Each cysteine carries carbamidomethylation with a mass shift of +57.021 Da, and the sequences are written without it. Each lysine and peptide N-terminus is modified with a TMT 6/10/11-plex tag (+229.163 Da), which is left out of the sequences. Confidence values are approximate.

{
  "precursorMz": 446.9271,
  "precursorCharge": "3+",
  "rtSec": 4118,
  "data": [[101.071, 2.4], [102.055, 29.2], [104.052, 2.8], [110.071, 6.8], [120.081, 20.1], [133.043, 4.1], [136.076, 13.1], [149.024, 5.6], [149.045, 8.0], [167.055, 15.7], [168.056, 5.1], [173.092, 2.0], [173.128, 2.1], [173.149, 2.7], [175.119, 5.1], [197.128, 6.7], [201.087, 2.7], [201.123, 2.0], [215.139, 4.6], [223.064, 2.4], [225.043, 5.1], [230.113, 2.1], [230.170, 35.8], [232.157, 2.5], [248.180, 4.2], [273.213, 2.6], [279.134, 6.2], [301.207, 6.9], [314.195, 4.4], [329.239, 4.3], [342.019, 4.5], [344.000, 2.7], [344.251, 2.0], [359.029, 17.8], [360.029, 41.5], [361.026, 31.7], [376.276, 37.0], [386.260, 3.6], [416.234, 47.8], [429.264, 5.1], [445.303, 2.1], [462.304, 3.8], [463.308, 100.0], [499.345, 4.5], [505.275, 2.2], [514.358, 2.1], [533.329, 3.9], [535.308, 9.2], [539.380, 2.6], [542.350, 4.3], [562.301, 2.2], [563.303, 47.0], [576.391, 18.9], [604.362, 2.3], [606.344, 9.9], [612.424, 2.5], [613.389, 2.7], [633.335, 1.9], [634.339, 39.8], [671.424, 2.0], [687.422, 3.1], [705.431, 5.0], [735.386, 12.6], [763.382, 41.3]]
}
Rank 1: ADFAEISK, secure, 99%
Modifications: only the fixed ones; Formula: C55[13C]8H101N11[15N]2O18; Monoisotopic mass: 1337.7597 Da; Protein: Albumin (ALB, P49822); Position in protein: 250-257; Species: Canis lupus
Peaks accounted for: immonium E = 102.06 | immonium F = 120.08 | int AE-CO = 173.09 | int IS-CO = 173.13 | int AE = 201.09 | int IS = 201.12 | intact tag = 230.17 | y2++ = 232.16 | a1+ = 273.21 | b1+ = 301.21 | y1+ = 376.28 | b2+ = 416.23 | y2+ = 463.31 | a3+ = 535.31 | b3+ = 563.30 | y3+ = 576.39 | a4+ = 606.34 | b4+ = 634.34 | y4-H2O+ = 687.42 | y4+ = 705.43 | a5+ = 735.39 | b5+ = 763.38

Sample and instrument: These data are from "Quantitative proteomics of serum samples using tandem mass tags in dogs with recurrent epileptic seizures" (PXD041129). Sample species: Canis lupus. Proteins were proteolysed with trypsin. Run on Q Exactive.